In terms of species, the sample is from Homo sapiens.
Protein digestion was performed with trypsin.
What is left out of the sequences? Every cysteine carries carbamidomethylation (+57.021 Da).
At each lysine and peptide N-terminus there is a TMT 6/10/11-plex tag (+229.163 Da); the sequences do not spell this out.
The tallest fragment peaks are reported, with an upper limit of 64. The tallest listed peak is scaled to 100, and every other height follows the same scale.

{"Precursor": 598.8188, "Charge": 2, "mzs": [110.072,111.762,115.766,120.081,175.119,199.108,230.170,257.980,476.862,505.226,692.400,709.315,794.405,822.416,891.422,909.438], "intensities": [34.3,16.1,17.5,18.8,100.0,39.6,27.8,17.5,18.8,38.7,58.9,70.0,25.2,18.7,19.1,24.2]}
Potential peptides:
#1 CDFGLSLR	0.99
Mods: only the fixed ones; Theoretical neutral mass: 1195.6222 Da; Cleavages seen: 5 of 7; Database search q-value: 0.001; Source protein: TGF-beta receptor type-2 (TGFBR2, P37173); Protein positions: 396-403; Organism: Homo sapiens; Observed mass: 1195.623 Da; Cleavage: one end was not made by the enzyme
Fragment annotation:
* 120.081 = imm F
* 175.119 = y1
* 230.170 = cleaved tag
* 505.226 = b2
* 692.400 = y6
* 709.315 = b4
* 794.405 = a5
* 822.416 = b5
* 891.422 = b6-H2O
* 909.438 = b6